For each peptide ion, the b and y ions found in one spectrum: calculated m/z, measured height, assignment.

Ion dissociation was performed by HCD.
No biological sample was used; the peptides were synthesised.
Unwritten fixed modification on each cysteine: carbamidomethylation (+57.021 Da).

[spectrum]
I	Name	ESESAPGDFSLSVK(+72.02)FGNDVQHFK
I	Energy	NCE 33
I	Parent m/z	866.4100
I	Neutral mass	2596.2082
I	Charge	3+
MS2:
147.113 9% (y1), 217.082 31% (b2), 294.181 17% (y2), 346.124 6% (b3), 431.240 31% (y3),
433.157 4% (b4), 546.267 5% (y9++), 559.299 18% (y4), 646.325 9% (y10++), 658.367 20% (y5),
739.375 6% (y12++), 773.394 12% (y6), 827.386 3% (b15++), 839.433 7% (y14++), 887.437 15% (y7),
912.968 8% (y15++), 944.458 70% (y8), 998.992 11% (y17++), 1047.518 100% (y18++), 1083.037 6% (y19++),
1091.527 87% (y9), 1291.643 82% (y10), 1390.711 31% (y11), 1477.743 62% (y12), 1590.828 18% (y13),
1677.859 13% (y14)

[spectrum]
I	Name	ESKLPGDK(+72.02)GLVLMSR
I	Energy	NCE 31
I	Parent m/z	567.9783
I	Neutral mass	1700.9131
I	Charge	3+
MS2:
173.092 5% (b3++), 175.119 36% (y1), 217.082 2% (b2), 253.641 1% (y4++), 262.151 21% (y2),
345.177 6% (b3), 393.191 47% (y3), 458.261 17% (b4), 488.286 4% (y8++), 492.753 4% (b9++),
506.276 98% (y4), 549.295 13% (b10++), 605.344 100% (y5), 612.335 5% (b6), 622.837 14% (y11++),
718.428 27% (y6), 720.892 2% (b13++), 743.427 1% (y13++), 775.449 65% (y7), 927.478 1% (b8),
975.566 1% (y8), 984.500 14% (b9), 1090.593 1% (y9), 1097.584 5% (b10), 1196.652 4% (b11)

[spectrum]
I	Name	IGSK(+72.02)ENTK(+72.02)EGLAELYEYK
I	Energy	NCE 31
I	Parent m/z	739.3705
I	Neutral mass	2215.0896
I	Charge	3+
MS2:
147.113 100% (y1), 171.113 33% (b2), 220.113 1% (y3++), 258.145 37% (b3), 310.176 27% (y2),
358.187 6% (y5++), 439.219 39% (y3), 458.261 31% (b4), 501.759 8% (b8++), 514.769 5% (y8++),
543.279 12% (y9++), 587.304 34% (b5), 594.791 17% (b10++), 602.282 55% (y4), 607.801 7% (y10++),
651.333 16% (b11++), 686.851 7% (b12++), 701.346 32% (b6), 715.366 31% (y5), 758.383 11% (y12++),
815.404 14% (y13++), 844.409 53% (y6), 889.446 24% (b15++), 915.446 79% (y7), 953.968 10% (b16++),
1023.499 4% (y16++), 1028.530 17% (y8), 1085.551 64% (y9), 1188.574 30% (b10), 1214.594 30% (y10),
1301.658 10% (b11)

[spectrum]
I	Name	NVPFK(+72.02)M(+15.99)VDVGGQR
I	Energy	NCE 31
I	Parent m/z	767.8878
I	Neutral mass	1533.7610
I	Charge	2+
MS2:
175.119 18% (y1), 214.119 20% (b2), 303.178 3% (y2), 311.171 4% (b3), 316.162 3% (y6++),
417.220 19% (y4), 510.247 1% (b8++), 516.289 33% (y5), 539.271 13% (y9++), 612.806 6% (y10++),
631.316 24% (y6), 658.356 4% (b5), 661.332 100% (y11++), 710.866 5% (y12++), 730.384 19% (y7),
805.391 1% (b6), 877.420 22% (y8), 1077.536 15% (y9), 1224.604 5% (y10), 1321.657 26% (y11)

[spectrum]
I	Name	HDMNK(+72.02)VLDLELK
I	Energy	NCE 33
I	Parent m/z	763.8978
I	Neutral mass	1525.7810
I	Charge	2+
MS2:
147.113 62% (y1), 253.093 97% (b2), 260.197 84% (y2), 384.134 14% (b3), 389.239 17% (y3),
399.184 26% (b6++), 455.726 9% (b7++), 498.177 20% (b4), 502.324 41% (y4), 513.240 10% (b8++),
569.782 4% (b9++), 617.350 19% (y5), 698.293 57% (b5), 730.435 32% (y6), 797.361 76% (b6),
829.503 24% (y7), 910.445 35% (b7), 1025.472 100% (b8), 1029.619 14% (y8), 1138.556 36% (b9),
1267.599 59% (b10), 1274.702 46% (y10), 1380.683 11% (b11), 1389.729 45% (y11)

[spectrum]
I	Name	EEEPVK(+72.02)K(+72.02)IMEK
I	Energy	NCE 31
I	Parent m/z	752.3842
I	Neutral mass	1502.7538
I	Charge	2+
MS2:
147.113 39% (y1), 259.092 40% (b2), 276.155 19% (y2), 388.135 6% (b3), 407.196 26% (y3),
460.760 5% (y6++), 485.188 1% (b4), 510.294 8% (y7++), 520.280 25% (y4), 549.290 3% (b8++),
558.820 100% (y8++), 584.256 1% (b5), 720.396 45% (y5), 784.372 2% (b6), 920.512 51% (y6),
984.488 1% (b7), 1019.581 17% (y7), 1097.573 1% (b8), 1116.633 56% (y8), 1228.613 1% (b9),
1245.676 9% (y9), 1357.656 1% (b10)

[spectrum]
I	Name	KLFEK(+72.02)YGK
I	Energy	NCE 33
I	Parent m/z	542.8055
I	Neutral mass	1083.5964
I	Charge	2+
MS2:
147.113 15% (y1), 204.134 23% (y2), 242.186 11% (b2), 359.710 1% (b5++), 367.198 35% (y3),
389.255 9% (b3), 422.216 2% (y6++), 518.297 4% (b4), 567.314 32% (y4), 696.356 28% (y5),
718.413 6% (b5), 843.425 100% (y6), 881.477 4% (b6), 938.498 3% (b7), 956.509 66% (y7)

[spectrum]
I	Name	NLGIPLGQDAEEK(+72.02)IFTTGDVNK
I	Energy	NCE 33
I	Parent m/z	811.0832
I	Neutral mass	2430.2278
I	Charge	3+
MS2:
147.113 16% (y1), 228.134 60% (b2), 261.156 20% (y2), 285.156 100% (b3), 360.224 15% (y3),
398.240 42% (b4), 532.273 17% (y5), 633.320 20% (y6), 734.368 27% (y7), 881.436 62% (y8),
994.520 17% (y9)

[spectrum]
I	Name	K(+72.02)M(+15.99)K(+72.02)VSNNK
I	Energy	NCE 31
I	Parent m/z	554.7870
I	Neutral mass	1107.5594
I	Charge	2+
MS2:
147.113 54% (y1), 261.156 18% (y2), 348.159 43% (b2), 375.199 14% (y3), 381.211 9% (y6++),
462.231 100% (y4), 548.275 39% (b3), 561.299 47% (y5), 647.343 27% (b4), 734.375 8% (b5),
761.415 97% (y6), 962.461 5% (b7)